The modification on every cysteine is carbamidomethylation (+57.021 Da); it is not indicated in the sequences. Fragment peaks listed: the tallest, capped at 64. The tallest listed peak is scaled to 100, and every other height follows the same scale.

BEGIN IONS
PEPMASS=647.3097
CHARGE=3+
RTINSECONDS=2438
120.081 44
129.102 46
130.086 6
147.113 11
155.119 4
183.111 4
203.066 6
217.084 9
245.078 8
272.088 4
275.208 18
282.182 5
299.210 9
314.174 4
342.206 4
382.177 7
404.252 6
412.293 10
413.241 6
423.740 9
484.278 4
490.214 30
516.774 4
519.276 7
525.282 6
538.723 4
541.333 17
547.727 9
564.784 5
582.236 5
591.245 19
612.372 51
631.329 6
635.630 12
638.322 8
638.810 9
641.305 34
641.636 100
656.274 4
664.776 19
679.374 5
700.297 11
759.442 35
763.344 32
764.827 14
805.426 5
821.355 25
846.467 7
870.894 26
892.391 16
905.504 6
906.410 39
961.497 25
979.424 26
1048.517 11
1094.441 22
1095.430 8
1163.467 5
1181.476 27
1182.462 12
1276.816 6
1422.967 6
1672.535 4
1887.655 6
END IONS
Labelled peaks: 147.11 is y1 +K, 275.21 is y2 +K, 404.25 is y3 +E, 519.28 is y4 +D, 763.34 is y6 +DE, 382.18 is y6^2+, 892.39 is y7 +E, 979.42 is y8 +S, 490.21 is y8^2+, 1094.44 is y9 +D, 547.73 is y9^2+, 1181.48 is y10 +S, 591.25 is y10^2+, 664.78 is y11^2+ +F, 700.30 is y12^2+ +A, 764.83 is y13^2+ +E, 821.36 is y14^2+ +L, 870.89 is y15^2+ +V, 906.41 is y16^2+ +A, 299.21 is b3 +KAV, 412.29 is b4 +L, 541.33 is b5 +E, 612.37 is b6 +A, 759.44 is b7 +F, 846.47 is b8 +S, 423.74 is b8^2+, 961.50 is b9 +D, 1048.52 is b10 +S, 129.10 is y1-H2O, 130.09 is y1-NH3, 538.72 is y9-H2O^2+, 1163.47 is y10-H2O, 582.24 is y10-H2O^2+, 656.27 is y11-NH3^2+, 183.11 is b2-NH3, 282.18 is b3-NH3, 641.31 is p-H2O^3+, 641.64 is p-NH3^3+, 203.07 is internal-SD, 217.08 is internal-SE, 245.08 is internal-ED, 314.17 is internal-LEA, 413.24 is internal-AVLE, 120.08 is immonium F
Shortlist:
1) KAVLEAFSDSEDEDEKK [very strong]
Mods: none; Molecular formula: C82H130N20O34; Calculated mass: 1938.9058 Da; Error: +0.7 ppm; Cleavages seen: 15 of 16; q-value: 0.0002; Source protein: Pre-mRNA-splicing factor cwf28 (cwf28, O43031); Protein positions: 4-20; Organism: Schizosaccharomyces pombe; Neutral mass: 1938.907 Da

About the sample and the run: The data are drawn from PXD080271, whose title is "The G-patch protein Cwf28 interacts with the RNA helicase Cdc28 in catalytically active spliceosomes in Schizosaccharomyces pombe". The biological source of the sample is Schizosaccharomyces pombe. Experimental condition: strain: h- cwf28-TAP::KanMX4; genotype: Cwf28 C-terminally TAP-tagged; material: tandem affinity purification eluate from cells; treatment: bait: Cwf28-TAP; medium: YE + 5S, 32 °C; extract: tandem affinity purification, tryptic digest. The sample was digested using trypsin. Setup: LTQ Orbitrap Elite, HCD.